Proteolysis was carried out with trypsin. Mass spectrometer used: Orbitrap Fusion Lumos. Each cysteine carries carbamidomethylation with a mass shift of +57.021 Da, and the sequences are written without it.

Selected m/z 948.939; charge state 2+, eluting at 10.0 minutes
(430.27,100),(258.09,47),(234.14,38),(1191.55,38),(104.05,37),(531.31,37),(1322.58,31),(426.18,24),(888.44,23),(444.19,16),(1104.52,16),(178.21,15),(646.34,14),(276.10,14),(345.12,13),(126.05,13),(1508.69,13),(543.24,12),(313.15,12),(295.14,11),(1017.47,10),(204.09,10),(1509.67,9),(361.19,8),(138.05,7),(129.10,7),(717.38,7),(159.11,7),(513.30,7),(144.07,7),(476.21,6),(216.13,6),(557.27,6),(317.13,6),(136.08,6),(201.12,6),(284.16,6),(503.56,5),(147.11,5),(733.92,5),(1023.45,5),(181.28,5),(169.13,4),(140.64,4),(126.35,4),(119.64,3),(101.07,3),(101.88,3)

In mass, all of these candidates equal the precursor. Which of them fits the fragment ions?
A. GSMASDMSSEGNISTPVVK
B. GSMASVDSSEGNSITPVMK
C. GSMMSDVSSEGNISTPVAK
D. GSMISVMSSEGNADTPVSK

Answer: D
Matched b and y ions stand at 2 for A, 2 for B, 2 for C and 13 for D.

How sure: high
Assigned peaks: 104.05 -> immonium M; 129.10 -> y1-H2O; 147.11 -> y1; 201.12 -> int. IS; 216.13 -> y2-H2O; 234.14 -> y2; 258.09 -> b3-H2O; 276.10 -> b3; 284.16 -> int. PVS; 430.27 -> y4; 476.21 -> b5; 513.30 -> y5-H2O; 531.31 -> y5; 557.27 -> b6-H2O; 646.34 -> y6; 717.38 -> y7; 888.44 -> y9; 1104.52 -> y11; 1191.55 -> y12; 1322.58 -> y13; 1508.69 -> y15